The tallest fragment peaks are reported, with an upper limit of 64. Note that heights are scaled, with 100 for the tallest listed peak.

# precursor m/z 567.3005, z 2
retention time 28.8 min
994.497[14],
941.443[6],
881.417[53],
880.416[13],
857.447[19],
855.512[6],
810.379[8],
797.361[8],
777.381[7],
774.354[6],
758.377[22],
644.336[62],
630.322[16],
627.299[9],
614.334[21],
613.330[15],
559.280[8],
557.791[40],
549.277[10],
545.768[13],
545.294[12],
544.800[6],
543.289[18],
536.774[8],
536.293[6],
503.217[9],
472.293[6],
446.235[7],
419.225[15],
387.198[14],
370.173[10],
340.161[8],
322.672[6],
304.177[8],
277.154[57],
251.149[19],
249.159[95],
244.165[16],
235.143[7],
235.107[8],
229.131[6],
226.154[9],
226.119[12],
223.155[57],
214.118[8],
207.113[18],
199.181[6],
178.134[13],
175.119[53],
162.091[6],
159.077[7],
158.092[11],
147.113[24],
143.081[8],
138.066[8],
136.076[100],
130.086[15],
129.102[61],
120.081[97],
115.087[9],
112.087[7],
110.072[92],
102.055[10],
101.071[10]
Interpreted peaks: y1 = 147.113; y4 = 419.225; y6 = 644.336; y6^2+ = 322.672; y7 = 758.377; y8 = 857.447; b2 = 277.154; y1-18 = 129.102; y1-17 = 130.086; a2 = 249.159; int. NPQ = 340.161; imm(Q) = 101.071; imm(Y) = 136.076
Peptide call: LYVNPQNSAK
Conf.: near certain, 99%
Alternatives: none in contention
Mods: none | Molecular formula: C50H80N14O16 | Calculated monoisotopic mass: 1132.5877 Da | Precursor mass error: -1.1 ppm | Share of listed intensity explained: 37% | Bonds covered: 5 of 9 | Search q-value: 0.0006 | Protein: Splicing factor U2af 38 kDa subunit (U2af38, Q94535)

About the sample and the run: Sample: Drosophila melanogaster. Proteolysis was carried out with trypsin. Recorded with HCD fragmentation (instrument: Q Exactive).